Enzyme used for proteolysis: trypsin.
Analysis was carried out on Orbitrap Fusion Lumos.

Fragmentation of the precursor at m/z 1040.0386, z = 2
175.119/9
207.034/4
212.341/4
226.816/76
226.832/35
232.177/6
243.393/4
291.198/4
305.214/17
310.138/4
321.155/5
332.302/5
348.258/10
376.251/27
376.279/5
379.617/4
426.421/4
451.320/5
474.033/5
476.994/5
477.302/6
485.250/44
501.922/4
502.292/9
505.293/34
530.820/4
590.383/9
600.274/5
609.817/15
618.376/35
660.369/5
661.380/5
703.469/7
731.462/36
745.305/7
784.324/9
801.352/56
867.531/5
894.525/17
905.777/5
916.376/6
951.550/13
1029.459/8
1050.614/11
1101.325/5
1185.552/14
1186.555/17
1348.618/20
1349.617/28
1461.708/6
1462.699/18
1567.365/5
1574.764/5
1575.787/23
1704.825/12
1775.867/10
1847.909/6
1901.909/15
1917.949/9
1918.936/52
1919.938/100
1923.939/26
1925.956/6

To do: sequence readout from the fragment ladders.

Given a precursor m/z of 1040.0386 and a charge of 2+, the neutral mass equals 2078.063 Da.

The y ions, taken from the C-terminus, build up from water plus a proton (19.018):
y1 175.119: +156.101 = R
y3 485.250: +310.131 = a gap (could be F + Y, in either order)
y4 600.274: +115.024 = D
y6 801.352: +201.078 = a gap (could be N + S, in either order)
y7 916.376: +115.024 = D
y8 1029.459: +113.083 = L/I
y? 1185.552: +156.093 = a gap (could be R, or G + V, in either order)
y? 1348.618: +163.066 = Y
y? 1461.708: +113.090 = L/I
Difference between MH+ and the last y ion: 617.36 = a gap, left open

b-ion ladder, read starting at the N-terminus, from a single proton (1.007):
b1 376.251: +375.244 = A with the terminal +304.21
b2 505.293: +129.042 = E
b3 618.376: +113.083 = L/I
b4 731.462: +113.086 = L/I
b5 894.525: +163.063 = Y
b6 951.550: +57.025 = G
b7 1050.614: +99.064 = V

Together the steps give [TMTpro]-AELLYGVLD[201.078]D[310.131]R, with each open stretch written as its mass. Leu and Ile weigh the same, so both are written L.

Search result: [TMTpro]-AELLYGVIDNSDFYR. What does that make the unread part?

NS accounts for the 201.078 gap (calc. 201.075).
FY accounts for the 310.131 gap (calc. 310.132).
Whole peptide: calculated 2078.065 Da, measured 2078.063.

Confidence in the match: almost certain
Identified fragments:
801.352: y6
485.250: y3
731.462: b4
618.376: b3
505.293: b2
1349.617: y11 iso1
376.251: b1
1348.618: y11
305.214: tag ion
894.525: b5
1186.555: y10 iso1
1185.552: y10
951.550: b6
1050.614: b7
348.258: a1
784.324: y6-NH3
175.119: y1
590.383: a3
1029.459: y8
703.469: a4
1461.708: y12
916.376: y7
477.302: a2
600.274: y4
321.155: y2-NH3